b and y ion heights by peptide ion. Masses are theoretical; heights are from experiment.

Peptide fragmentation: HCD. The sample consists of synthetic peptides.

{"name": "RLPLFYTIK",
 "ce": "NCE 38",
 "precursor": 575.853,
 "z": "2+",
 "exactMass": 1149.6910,
 "data": [
  {"moz": 147.113, "ab": 52, "label": "y1"},
  {"moz": 260.197, "ab": 18, "label": "y2"},
  {"moz": 270.192, "ab": 9, "label": "b2"},
  {"moz": 361.245, "ab": 9, "label": "y3"},
  {"moz": 446.258, "ab": 4, "label": "b7^2"},
  {"moz": 480.329, "ab": 43, "label": "b4"},
  {"moz": 524.308, "ab": 3, "label": "y4"},
  {"moz": 627.398, "ab": 100, "label": "b5"},
  {"moz": 671.376, "ab": 4, "label": "y5"},
  {"moz": 790.461, "ab": 47, "label": "b6"},
  {"moz": 881.513, "ab": 4, "label": "y7"},
  {"moz": 891.509, "ab": 50, "label": "b7"},
  {"moz": 1004.593, "ab": 9, "label": "b8"}
]}

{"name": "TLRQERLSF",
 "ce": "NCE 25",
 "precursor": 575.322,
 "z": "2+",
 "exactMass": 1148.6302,
 "data": [
  {"moz": 166.086, "ab": 70, "label": "y1"},
  {"moz": 253.118, "ab": 63, "label": "y2"},
  {"moz": 371.240, "ab": 43, "label": "b3"},
  {"moz": 392.725, "ab": 44, "label": "b6^2"},
  {"moz": 492.783, "ab": 100, "label": "b8^2"},
  {"moz": 522.303, "ab": 55, "label": "y4"},
  {"moz": 628.341, "ab": 59, "label": "b5"},
  {"moz": 651.346, "ab": 25, "label": "y5"},
  {"moz": 779.405, "ab": 34, "label": "y6"}
]}

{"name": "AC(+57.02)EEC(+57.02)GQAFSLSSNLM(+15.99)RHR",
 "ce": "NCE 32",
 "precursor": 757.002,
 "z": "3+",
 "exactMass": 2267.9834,
 "data": [
  {"moz": 175.119, "ab": 47, "label": "y1"},
  {"moz": 232.075, "ab": 86, "label": "b2"},
  {"moz": 312.178, "ab": 8, "label": "y2"},
  {"moz": 361.118, "ab": 38, "label": "b3"},
  {"moz": 490.160, "ab": 12, "label": "b4"},
  {"moz": 508.756, "ab": 7, "label": "y8^2"},
  {"moz": 565.298, "ab": 3, "label": "y9^2"},
  {"moz": 608.814, "ab": 20, "label": "y10^2"},
  {"moz": 682.349, "ab": 35, "label": "y11^2"},
  {"moz": 717.867, "ab": 42, "label": "y12^2"},
  {"moz": 781.896, "ab": 17, "label": "y13^2"},
  {"moz": 810.407, "ab": 85, "label": "y14^2"},
  {"moz": 890.422, "ab": 100, "label": "y15^2"},
  {"moz": 954.944, "ab": 81, "label": "y16^2"},
  {"moz": 1019.465, "ab": 98, "label": "y17^2"}
]}

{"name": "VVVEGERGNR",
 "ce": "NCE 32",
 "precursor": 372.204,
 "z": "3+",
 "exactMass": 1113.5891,
 "data": [
  {"moz": 175.119, "ab": 9, "label": "y1"},
  {"moz": 199.144, "ab": 12, "label": "b2"},
  {"moz": 251.646, "ab": 8, "label": "y4^2"},
  {"moz": 289.162, "ab": 1, "label": "y2"},
  {"moz": 316.167, "ab": 1, "label": "y5^2"},
  {"moz": 344.678, "ab": 29, "label": "y6^2"},
  {"moz": 346.183, "ab": 6, "label": "y3"},
  {"moz": 409.199, "ab": 14, "label": "y7^2"},
  {"moz": 458.733, "ab": 100, "label": "y8^2"},
  {"moz": 502.284, "ab": 1, "label": "y4"},
  {"moz": 508.268, "ab": 45, "label": "y9^2"},
  {"moz": 688.349, "ab": 1, "label": "y6"},
  {"moz": 817.391, "ab": 1, "label": "y7"}
]}

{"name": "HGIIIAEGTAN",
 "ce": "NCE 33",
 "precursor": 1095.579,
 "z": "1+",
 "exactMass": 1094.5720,
 "data": [
  {"moz": 133.061, "ab": 1, "label": "y1"},
  {"moz": 195.088, "ab": 54, "label": "b2"},
  {"moz": 204.098, "ab": 2, "label": "y2"},
  {"moz": 305.146, "ab": 1, "label": "y3"},
  {"moz": 308.172, "ab": 100, "label": "b3"},
  {"moz": 362.167, "ab": 1, "label": "y4"},
  {"moz": 421.256, "ab": 99, "label": "b4"},
  {"moz": 491.210, "ab": 3, "label": "y5"},
  {"moz": 534.340, "ab": 47, "label": "b5"},
  {"moz": 562.247, "ab": 3, "label": "y6"},
  {"moz": 605.377, "ab": 31, "label": "b6"},
  {"moz": 675.331, "ab": 2, "label": "y7"},
  {"moz": 734.420, "ab": 21, "label": "b7"},
  {"moz": 791.441, "ab": 9, "label": "b8"},
  {"moz": 892.489, "ab": 7, "label": "b9"},
  {"moz": 901.499, "ab": 1, "label": "y9"},
  {"moz": 963.526, "ab": 6, "label": "b10"}
]}

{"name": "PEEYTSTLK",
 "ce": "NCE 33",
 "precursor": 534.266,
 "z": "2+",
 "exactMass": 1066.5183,
 "data": [
  {"moz": 147.113, "ab": 51, "label": "y1"},
  {"moz": 227.103, "ab": 74, "label": "b2"},
  {"moz": 260.197, "ab": 15, "label": "y2"},
  {"moz": 356.145, "ab": 38, "label": "b3"},
  {"moz": 361.245, "ab": 10, "label": "y3"},
  {"moz": 421.219, "ab": 11, "label": "y7^2"},
  {"moz": 448.277, "ab": 15, "label": "y4"},
  {"moz": 519.209, "ab": 8, "label": "b4"},
  {"moz": 549.324, "ab": 22, "label": "y5"},
  {"moz": 620.256, "ab": 3, "label": "b5"},
  {"moz": 707.288, "ab": 4, "label": "b6"},
  {"moz": 712.388, "ab": 35, "label": "y6"},
  {"moz": 808.336, "ab": 5, "label": "b7"},
  {"moz": 841.430, "ab": 89, "label": "y7"},
  {"moz": 970.473, "ab": 100, "label": "y8"}
]}

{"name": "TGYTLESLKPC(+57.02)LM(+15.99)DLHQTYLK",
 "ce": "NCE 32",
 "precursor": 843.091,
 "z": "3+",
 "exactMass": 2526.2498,
 "data": [
  {"moz": 147.113, "ab": 58, "label": "y1"},
  {"moz": 159.076, "ab": 33, "label": "b2"},
  {"moz": 260.197, "ab": 22, "label": "y2"},
  {"moz": 322.140, "ab": 81, "label": "b3"},
  {"moz": 423.187, "ab": 54, "label": "b4"},
  {"moz": 423.260, "ab": 19, "label": "y3"},
  {"moz": 451.758, "ab": 10, "label": "y7^2"},
  {"moz": 509.272, "ab": 12, "label": "y8^2"},
  {"moz": 524.308, "ab": 28, "label": "y4"},
  {"moz": 536.271, "ab": 16, "label": "b5"},
  {"moz": 652.366, "ab": 25, "label": "y5"},
  {"moz": 665.314, "ab": 8, "label": "b6"},
  {"moz": 719.347, "ab": 10, "label": "y11^2"},
  {"moz": 767.873, "ab": 100, "label": "y12^2"},
  {"moz": 789.425, "ab": 34, "label": "y6"},
  {"moz": 831.921, "ab": 66, "label": "y13^2"},
  {"moz": 888.463, "ab": 17, "label": "y14^2"},
  {"moz": 902.509, "ab": 29, "label": "y7"},
  {"moz": 931.979, "ab": 51, "label": "y15^2"},
  {"moz": 996.500, "ab": 79, "label": "y16^2"},
  {"moz": 1002.482, "ab": 9, "label": "b17^2"},
  {"moz": 1017.536, "ab": 19, "label": "y8"},
  {"moz": 1053.042, "ab": 60, "label": "y17^2"},
  {"moz": 1103.566, "ab": 56, "label": "y18^2"},
  {"moz": 1164.572, "ab": 12, "label": "y9"},
  {"moz": 1277.656, "ab": 11, "label": "y10"},
  {"moz": 1534.739, "ab": 98, "label": "y12"}
]}

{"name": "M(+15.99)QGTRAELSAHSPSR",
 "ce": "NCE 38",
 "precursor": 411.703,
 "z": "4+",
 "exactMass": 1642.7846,
 "data": [
  {"moz": 175.119, "ab": 53, "label": "y1"},
  {"moz": 180.106, "ab": 11, "label": "y3^2"},
  {"moz": 262.151, "ab": 13, "label": "y2"},
  {"moz": 292.151, "ab": 20, "label": "y5^2"},
  {"moz": 327.670, "ab": 3, "label": "y6^2"},
  {"moz": 359.204, "ab": 78, "label": "y3"},
  {"moz": 371.186, "ab": 8, "label": "y7^2"},
  {"moz": 404.214, "ab": 3, "label": "y11^3"},
  {"moz": 427.728, "ab": 5, "label": "y8^2"},
  {"moz": 437.897, "ab": 3, "label": "y12^3"},
  {"moz": 446.236, "ab": 100, "label": "y4"},
  {"moz": 452.221, "ab": 3, "label": "b8^2"},
  {"moz": 456.904, "ab": 3, "label": "y13^3"},
  {"moz": 495.737, "ab": 3, "label": "b9^2"},
  {"moz": 583.295, "ab": 19, "label": "y5"},
  {"moz": 654.332, "ab": 8, "label": "y6"},
  {"moz": 741.364, "ab": 8, "label": "y7"},
  {"moz": 790.351, "ab": 3, "label": "b7"}
]}

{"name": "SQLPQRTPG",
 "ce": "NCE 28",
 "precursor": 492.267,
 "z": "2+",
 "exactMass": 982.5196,
 "data": [
  {"moz": 173.092, "ab": 8, "label": "y2"},
  {"moz": 216.098, "ab": 79, "label": "b2"},
  {"moz": 274.140, "ab": 1, "label": "y3"},
  {"moz": 328.180, "ab": 19, "label": "y6^2"},
  {"moz": 329.182, "ab": 10, "label": "b3"},
  {"moz": 355.701, "ab": 1, "label": "b6^2"},
  {"moz": 384.722, "ab": 5, "label": "y7^2"},
  {"moz": 406.225, "ab": 1, "label": "b7^2"},
  {"moz": 426.235, "ab": 1, "label": "b4"},
  {"moz": 430.241, "ab": 3, "label": "y4"},
  {"moz": 558.299, "ab": 4, "label": "y5"},
  {"moz": 655.352, "ab": 100, "label": "y6"},
  {"moz": 710.394, "ab": 2, "label": "b6"},
  {"moz": 768.436, "ab": 24, "label": "y7"},
  {"moz": 811.442, "ab": 4, "label": "b7"}
]}

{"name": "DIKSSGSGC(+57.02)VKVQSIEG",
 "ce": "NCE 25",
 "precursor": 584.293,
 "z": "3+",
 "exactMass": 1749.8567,
 "data": [
  {"moz": 205.082, "ab": 38, "label": "y2"},
  {"moz": 229.118, "ab": 16, "label": "b2"},
  {"moz": 533.257, "ab": 8, "label": "y5"},
  {"moz": 609.811, "ab": 8, "label": "b12^2"},
  {"moz": 673.840, "ab": 38, "label": "b13^2"},
  {"moz": 717.356, "ab": 100, "label": "b14^2"},
  {"moz": 773.898, "ab": 84, "label": "b15^2"},
  {"moz": 991.451, "ab": 14, "label": "b10"}
]}

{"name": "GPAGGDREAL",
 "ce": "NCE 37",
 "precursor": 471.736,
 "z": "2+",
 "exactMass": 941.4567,
 "data": [
  {"moz": 132.102, "ab": 6, "label": "y1"},
  {"moz": 155.081, "ab": 71, "label": "b2"},
  {"moz": 203.139, "ab": 2, "label": "y2"},
  {"moz": 226.119, "ab": 10, "label": "b3"},
  {"moz": 283.140, "ab": 2, "label": "b4"},
  {"moz": 332.182, "ab": 1, "label": "y3"},
  {"moz": 340.162, "ab": 1, "label": "b5"},
  {"moz": 370.670, "ab": 1, "label": "b8^2"},
  {"moz": 406.188, "ab": 1, "label": "b9^2"},
  {"moz": 443.225, "ab": 5, "label": "y9^2"},
  {"moz": 455.188, "ab": 1, "label": "b6"},
  {"moz": 488.283, "ab": 20, "label": "y4"},
  {"moz": 603.310, "ab": 4, "label": "y5"},
  {"moz": 611.290, "ab": 1, "label": "b7"},
  {"moz": 660.331, "ab": 15, "label": "y6"},
  {"moz": 717.353, "ab": 83, "label": "y7"},
  {"moz": 740.332, "ab": 2, "label": "b8"},
  {"moz": 788.390, "ab": 100, "label": "y8"},
  {"moz": 811.369, "ab": 1, "label": "b9"},
  {"moz": 885.442, "ab": 1, "label": "y9"}
]}

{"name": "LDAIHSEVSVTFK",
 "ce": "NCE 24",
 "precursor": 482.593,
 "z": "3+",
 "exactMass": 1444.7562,
 "data": [
  {"moz": 147.113, "ab": 2, "label": "y1"},
  {"moz": 229.118, "ab": 13, "label": "b2"},
  {"moz": 247.652, "ab": 1, "label": "y4^2"},
  {"moz": 275.653, "ab": 1, "label": "b5^2"},
  {"moz": 291.168, "ab": 1, "label": "y5^2"},
  {"moz": 294.181, "ab": 2, "label": "y2"},
  {"moz": 300.155, "ab": 2, "label": "b3"},
  {"moz": 319.169, "ab": 1, "label": "b6^2"},
  {"moz": 340.703, "ab": 1, "label": "y6^2"},
  {"moz": 383.690, "ab": 2, "label": "b7^2"},
  {"moz": 395.229, "ab": 4, "label": "y3"},
  {"moz": 413.239, "ab": 1, "label": "b4"},
  {"moz": 433.224, "ab": 1, "label": "b8^2"},
  {"moz": 448.740, "ab": 1, "label": "y8^2"},
  {"moz": 476.740, "ab": 1, "label": "b9^2"},
  {"moz": 494.297, "ab": 2, "label": "y4"},
  {"moz": 517.269, "ab": 22, "label": "y9^2"},
  {"moz": 526.275, "ab": 1, "label": "b10^2"},
  {"moz": 550.298, "ab": 1, "label": "b5"},
  {"moz": 573.811, "ab": 6, "label": "y10^2"},
  {"moz": 576.798, "ab": 1, "label": "b11^2"},
  {"moz": 581.329, "ab": 6, "label": "y5"},
  {"moz": 609.330, "ab": 46, "label": "y11^2"},
  {"moz": 637.330, "ab": 1, "label": "b6"},
  {"moz": 650.333, "ab": 1, "label": "b12^2"},
  {"moz": 666.843, "ab": 100, "label": "y12^2"},
  {"moz": 680.398, "ab": 4, "label": "y6"},
  {"moz": 766.373, "ab": 2, "label": "b7"},
  {"moz": 809.440, "ab": 2, "label": "y7"},
  {"moz": 865.441, "ab": 1, "label": "b8"},
  {"moz": 896.472, "ab": 8, "label": "y8"},
  {"moz": 952.473, "ab": 1, "label": "b9"},
  {"moz": 1033.531, "ab": 3, "label": "y9"},
  {"moz": 1051.542, "ab": 1, "label": "b10"},
  {"moz": 1146.615, "ab": 1, "label": "y10"}
]}

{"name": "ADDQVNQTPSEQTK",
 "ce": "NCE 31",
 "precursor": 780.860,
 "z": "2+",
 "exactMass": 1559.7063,
 "data": [
  {"moz": 187.071, "ab": 9, "label": "b2"},
  {"moz": 248.160, "ab": 11, "label": "y2"},
  {"moz": 302.098, "ab": 18, "label": "b3"},
  {"moz": 376.219, "ab": 9, "label": "y3"},
  {"moz": 430.157, "ab": 27, "label": "b4"},
  {"moz": 529.225, "ab": 15, "label": "b5"},
  {"moz": 592.294, "ab": 8, "label": "y5"},
  {"moz": 643.268, "ab": 6, "label": "b6"},
  {"moz": 689.346, "ab": 100, "label": "y6"},
  {"moz": 790.394, "ab": 41, "label": "y7"},
  {"moz": 918.453, "ab": 12, "label": "y8"},
  {"moz": 1032.496, "ab": 66, "label": "y9"},
  {"moz": 1131.564, "ab": 23, "label": "y10"}
]}